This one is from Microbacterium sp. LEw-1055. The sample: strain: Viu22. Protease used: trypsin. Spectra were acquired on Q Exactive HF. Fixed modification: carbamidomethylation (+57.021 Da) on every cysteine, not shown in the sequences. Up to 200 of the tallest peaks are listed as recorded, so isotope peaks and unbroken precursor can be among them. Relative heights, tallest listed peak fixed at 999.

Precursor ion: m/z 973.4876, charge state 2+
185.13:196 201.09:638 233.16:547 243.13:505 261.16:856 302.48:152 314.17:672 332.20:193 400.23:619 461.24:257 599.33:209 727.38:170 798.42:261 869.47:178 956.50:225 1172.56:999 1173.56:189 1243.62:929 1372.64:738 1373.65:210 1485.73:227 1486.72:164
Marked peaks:
400.23 y4
599.33 y6 +AQ
727.38 y7 +Q
798.42 y8 +A
869.47 y9 +A
956.50 y10 +S
1172.56 y12 +SE
1243.62 y13 +A
1372.64 y14 +E
1485.73 y15 +L
261.16 b2 +FL
332.20 b3 +A
461.24 b4 +E
233.16 a2
185.13 LA internal
201.09 AE internal
243.13 EL internal
314.17 LAE internal
1173.56 y12 isotope
Proposed peptide: FLAELEASESAAQAQGPRA (0.99)
Mass error: +3.4 ppm; Cleavages seen: 12 of 18; Stretches of unproven order: F1-L2, S8-E9, A14-Q15, G16-A19